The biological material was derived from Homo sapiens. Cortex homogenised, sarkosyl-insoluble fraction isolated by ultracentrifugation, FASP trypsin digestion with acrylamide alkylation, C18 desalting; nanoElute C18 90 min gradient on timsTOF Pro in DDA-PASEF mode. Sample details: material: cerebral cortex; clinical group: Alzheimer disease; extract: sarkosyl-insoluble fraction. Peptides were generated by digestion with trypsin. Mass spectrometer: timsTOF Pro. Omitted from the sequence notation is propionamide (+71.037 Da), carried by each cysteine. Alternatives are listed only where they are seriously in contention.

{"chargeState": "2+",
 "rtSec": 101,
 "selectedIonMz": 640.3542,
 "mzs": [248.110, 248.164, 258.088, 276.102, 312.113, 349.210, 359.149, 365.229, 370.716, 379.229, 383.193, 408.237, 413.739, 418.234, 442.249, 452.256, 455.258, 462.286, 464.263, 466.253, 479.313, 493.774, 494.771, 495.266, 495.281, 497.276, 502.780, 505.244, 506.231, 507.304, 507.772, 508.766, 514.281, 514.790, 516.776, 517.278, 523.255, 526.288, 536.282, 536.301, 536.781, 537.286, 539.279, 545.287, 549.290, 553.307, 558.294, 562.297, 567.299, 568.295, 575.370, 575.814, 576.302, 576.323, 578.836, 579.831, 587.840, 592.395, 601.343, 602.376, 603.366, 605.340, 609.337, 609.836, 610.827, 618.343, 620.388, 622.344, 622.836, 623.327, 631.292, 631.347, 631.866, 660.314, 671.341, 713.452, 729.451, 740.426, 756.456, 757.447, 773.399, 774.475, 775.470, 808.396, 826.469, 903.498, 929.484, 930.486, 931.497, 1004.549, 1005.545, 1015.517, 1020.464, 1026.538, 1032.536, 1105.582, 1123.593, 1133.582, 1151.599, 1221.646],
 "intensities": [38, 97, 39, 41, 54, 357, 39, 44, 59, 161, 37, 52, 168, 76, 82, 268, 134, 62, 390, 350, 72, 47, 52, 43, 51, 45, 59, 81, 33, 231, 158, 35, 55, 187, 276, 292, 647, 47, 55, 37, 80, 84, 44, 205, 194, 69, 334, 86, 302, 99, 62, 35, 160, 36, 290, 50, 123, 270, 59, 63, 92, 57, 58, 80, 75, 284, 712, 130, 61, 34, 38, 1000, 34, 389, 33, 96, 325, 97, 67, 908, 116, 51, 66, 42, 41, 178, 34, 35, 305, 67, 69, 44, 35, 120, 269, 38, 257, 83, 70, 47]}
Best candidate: RPPGVLHCTTK (prob. 99%)
Molecular formula: C55H94N18O15S
Mass error: +5.6 ppm
Explained intensity: 65%
Residues whose order the peaks leave open: none
Peak labels:
precursor-H2O 2+ 631.347
b7 757.447
b6 620.388
y4 523.255
y5 660.314
y3 349.210
b8 2+ 466.253
b10-H2O 2+ 558.294
a7 729.451
b8 931.497
b10 2+ 567.299
b9 2+ isotope 517.278
b9 2+ 516.776
a6 592.395
b9 1032.536
y10 1123.593
b5 507.304
a8 903.498
b7 2+ 379.229
b9-H2O 2+ 507.772
y9 1026.538
y6 773.399
y2 248.164
b7-NH3 740.426
b6-NH3 603.366
y10 2+ 562.297
b10 1133.582
y4-H2O 505.244
a5 479.313
a9 isotope 1005.545
a9 1004.549
b6-H2O 602.376
b7-NH3 2+ 370.716
internal-PPGVLH 601.343
internal-HC 312.113
b4 408.237
b9-NH3 1015.517
internal-CT 276.102
y10-H2O 1105.582
y8 isotope 930.486
y8 929.484
y4-NH3 506.231